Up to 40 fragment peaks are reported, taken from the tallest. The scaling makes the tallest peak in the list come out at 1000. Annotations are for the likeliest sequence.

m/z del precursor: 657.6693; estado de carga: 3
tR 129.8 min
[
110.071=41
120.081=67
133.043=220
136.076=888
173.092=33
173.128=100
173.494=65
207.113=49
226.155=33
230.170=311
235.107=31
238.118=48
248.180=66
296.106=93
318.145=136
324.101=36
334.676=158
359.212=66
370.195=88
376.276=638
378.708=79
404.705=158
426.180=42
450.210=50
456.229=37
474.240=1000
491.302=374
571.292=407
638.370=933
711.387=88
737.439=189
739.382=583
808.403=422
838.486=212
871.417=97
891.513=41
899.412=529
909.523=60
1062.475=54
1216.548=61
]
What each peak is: 376.276 y1 +K[TMT6plex] | 491.302 y2 +D | 638.370 y3 +F | 737.439 y4 +V | 838.486 y5 +T | 909.523 y6 +A | 359.212 b1 +[TMT6plex]-E | 474.240 b2 +D | 571.292 b3 +P | 739.382 b5 +PA | 899.412 b6 +C[Carbamidomethyl] | 1062.475 b7 +Y | 891.513 y6-H2O | 456.229 b2-H2O | 1216.548 b9-H2O | 711.387 a5 | 871.417 a6 | 173.092 internal AT | 207.113 internal YA-CO | 235.107 internal YA | 296.106 internal C[Carbamidomethyl]Y-CO | 324.101 internal C[Carbamidomethyl]Y | 426.180 internal PPAC[Carbamidomethyl] | 120.081 immonium F | 133.043 immonium C(cam) | 136.076 immonium Y | 230.170 whole tag
Assignment: [TMT6plex]-EDPPAC[Carbamidomethyl]YATVFDK[TMT6plex] [0.99]
Mods: a TMT 6/10/11-plex tag on the N-terminus, carbamidomethylation on C6 and a TMT 6/10/11-plex tag on K13 | Formula: C83[13C]8H137N17[15N]2O27S | Calculated monoisotopic mass: 1969.9861 Da

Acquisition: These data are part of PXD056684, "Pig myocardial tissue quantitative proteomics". Taxonomy: Sus scrofa domesticus. Peptides were produced with trypsin as the protease. How were the spectra acquired? On Orbitrap Fusion, using HCD.